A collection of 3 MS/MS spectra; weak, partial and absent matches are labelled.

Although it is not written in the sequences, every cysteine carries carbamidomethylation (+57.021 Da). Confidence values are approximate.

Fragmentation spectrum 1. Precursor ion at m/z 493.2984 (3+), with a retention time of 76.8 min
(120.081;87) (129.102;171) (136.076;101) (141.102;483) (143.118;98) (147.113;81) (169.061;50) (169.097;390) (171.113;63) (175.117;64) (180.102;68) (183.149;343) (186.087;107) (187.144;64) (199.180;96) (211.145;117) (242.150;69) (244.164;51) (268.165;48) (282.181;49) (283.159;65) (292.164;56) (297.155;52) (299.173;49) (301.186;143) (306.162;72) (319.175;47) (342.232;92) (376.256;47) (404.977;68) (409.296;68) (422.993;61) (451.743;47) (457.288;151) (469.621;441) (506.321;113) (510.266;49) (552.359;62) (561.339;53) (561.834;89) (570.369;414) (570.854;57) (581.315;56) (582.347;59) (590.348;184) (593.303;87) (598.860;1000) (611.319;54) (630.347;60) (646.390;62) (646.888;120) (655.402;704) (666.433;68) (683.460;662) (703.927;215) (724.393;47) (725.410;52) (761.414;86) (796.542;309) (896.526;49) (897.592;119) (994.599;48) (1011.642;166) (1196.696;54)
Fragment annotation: y1 147.113; y2 244.164; y3 301.186; y4 457.288; y5 570.369; y6 683.460; y6(2+) 342.232; y7 796.542; y8 897.592; y9 1011.642; y9(2+) 506.321; y11 1196.696; y11(2+) 598.860; y12(2+) 655.402; y13(2+) 703.927; y13(3+) 469.621; b2 169.097; b3 282.181; y1-H2O 129.102; y6-NH3 666.433; y9-NH3 994.599; y10-H2O(2+) 561.339; y10-NH3(2+) 561.834; y11-NH3(2+) 590.348; y12-H2O(2+) 646.390; y12-NH3(2+) 646.888; a2 141.102; int LG-CO 143.118; int LG 171.113; int PL-CO 183.149; int GQ 186.087; int PL 211.145; int PLG 268.165; int LGQ 299.173; int PLGQN 510.266; int PLGQNT 611.319
Possible identities:
* APLGQNTLLLRGPK (prob. 50%)
* APLGQNTILLRGPK (prob. 50%)
Leucine and isoleucine cannot be told apart here.

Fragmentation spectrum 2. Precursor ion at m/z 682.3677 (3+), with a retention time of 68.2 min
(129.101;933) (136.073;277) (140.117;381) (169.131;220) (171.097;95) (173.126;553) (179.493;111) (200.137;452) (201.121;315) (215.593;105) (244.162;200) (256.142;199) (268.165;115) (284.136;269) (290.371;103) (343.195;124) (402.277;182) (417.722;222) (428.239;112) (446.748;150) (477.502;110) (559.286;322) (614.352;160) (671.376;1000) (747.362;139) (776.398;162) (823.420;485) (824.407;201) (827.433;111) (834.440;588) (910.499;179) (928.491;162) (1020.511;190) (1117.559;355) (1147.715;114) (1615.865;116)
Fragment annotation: y3 402.277; y5 614.352; y6 671.376; y7 834.440; y7(2+) 417.722; y8 1020.511; y9 1117.559; y9(2+) 559.286; b2 201.121; b10 928.491; y1-H2O 129.101; a2 173.126; a3 244.162; int AK 200.137; int PW-CO 256.142; int PVA 268.165; int PW 284.136; immonium Y 136.073
Possible identities:
* TVAKPVASSSPWYGPDRVK (prob. 90%)
Theoretical neutral mass: 2044.0742 Da
Precursor mass error: +3.5 ppm
Intensity explained: 68%
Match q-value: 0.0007

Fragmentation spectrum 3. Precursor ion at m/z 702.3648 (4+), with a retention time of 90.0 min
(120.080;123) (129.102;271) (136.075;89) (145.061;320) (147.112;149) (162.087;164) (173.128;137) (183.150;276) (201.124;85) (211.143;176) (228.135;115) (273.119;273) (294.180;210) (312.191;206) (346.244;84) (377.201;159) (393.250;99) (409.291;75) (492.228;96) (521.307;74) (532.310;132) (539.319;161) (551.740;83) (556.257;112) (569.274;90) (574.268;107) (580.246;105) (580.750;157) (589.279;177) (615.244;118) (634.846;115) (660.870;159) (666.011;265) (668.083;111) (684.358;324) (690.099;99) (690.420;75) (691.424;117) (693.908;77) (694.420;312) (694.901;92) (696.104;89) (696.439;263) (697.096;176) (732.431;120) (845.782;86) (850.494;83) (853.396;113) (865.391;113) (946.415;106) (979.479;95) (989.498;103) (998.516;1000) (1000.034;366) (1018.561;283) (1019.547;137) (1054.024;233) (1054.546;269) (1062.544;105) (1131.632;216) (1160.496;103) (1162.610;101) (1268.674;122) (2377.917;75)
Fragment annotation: y1 147.112; y3 346.244; y5 532.310; y7 732.431; y10 1018.561; y11 1131.632; y12 1268.674; y12(2+) 634.846; y19(2+) 998.516; y19(3+) 666.011; y20(2+) 1062.544; y22(2+) 1162.610; b2 145.061; b3 273.119; y1-H2O 129.102; y19-H2O(2+) 989.498; y20-NH3(2+) 1054.024; int PLT-H2O 294.180; int PLT 312.191; int PLTVQ 539.319; int PGDDMV 615.244
Possible identities:
* SGQPLTVQPGDDMVLHLSQASLGEAKK (prob. 90%)
Theoretical neutral mass: 2805.4331 Da
Precursor mass error: -1.1 ppm
Intensity explained: 44%
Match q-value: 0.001

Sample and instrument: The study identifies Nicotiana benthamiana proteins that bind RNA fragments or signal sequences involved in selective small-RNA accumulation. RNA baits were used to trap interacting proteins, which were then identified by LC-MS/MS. Cleaved with trypsin. Spectra were acquired by HCD fragmentation; the instrument was Orbitrap Exploris 480.